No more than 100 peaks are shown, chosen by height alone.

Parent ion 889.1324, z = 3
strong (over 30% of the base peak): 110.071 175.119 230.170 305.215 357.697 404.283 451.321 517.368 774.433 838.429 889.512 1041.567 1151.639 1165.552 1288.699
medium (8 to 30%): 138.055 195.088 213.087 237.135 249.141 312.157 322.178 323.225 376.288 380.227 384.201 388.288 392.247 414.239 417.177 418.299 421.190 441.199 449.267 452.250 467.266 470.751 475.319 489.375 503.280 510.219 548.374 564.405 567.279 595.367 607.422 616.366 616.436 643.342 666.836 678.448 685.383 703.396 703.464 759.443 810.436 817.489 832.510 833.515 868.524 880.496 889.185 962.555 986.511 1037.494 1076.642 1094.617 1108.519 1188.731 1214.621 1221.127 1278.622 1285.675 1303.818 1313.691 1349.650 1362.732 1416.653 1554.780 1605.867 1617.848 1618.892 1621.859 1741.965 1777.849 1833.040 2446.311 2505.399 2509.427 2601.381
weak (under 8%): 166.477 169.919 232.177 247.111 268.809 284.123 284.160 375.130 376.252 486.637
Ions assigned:
110.071	imm(H)
284.123	int(APD)
305.215	tag ion
312.157	int(PDV)
417.177	int(PEW[+3.9949])
441.199	int(PDVE)
451.321	y1
452.250	b1
503.280	b2-CH4SO
564.405	y2
567.279	b2
616.366	b3-CH4SO
678.448	y3
685.383	y9-H2O++
703.396	b4-CH4SO
774.433	b5-CH4SO
810.436	a5
838.429	b5
868.524	y4
986.511	b7-CH4SO
1094.617	y6
1151.639	y7
1214.621	b9-CH4SO
1278.622	b9
1288.699	y8
1313.691	b10-CH4SO
Best candidate: [+304.2071]-M[+15.9949]DISAPDVEVHGPEW[+3.9949]NLK[+304.2071]
Confidence: fairly confident, 90%
Theoretical neutral mass: 2664.3714 Da; Mass error: +1.5 ppm; Matched intensity: 36%; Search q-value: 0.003; Species: Mus musculus; Neutral mass: 2664.375 Da

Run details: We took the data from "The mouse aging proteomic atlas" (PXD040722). This one is from Mus musculus. Recorded for this sample: strain: C57BL/6J; genotype: wild type; mixed in run: ages 6, 15, 24 and 30 months. The digest was prepared with trypsin. The spectra were recorded on Orbitrap Fusion Lumos.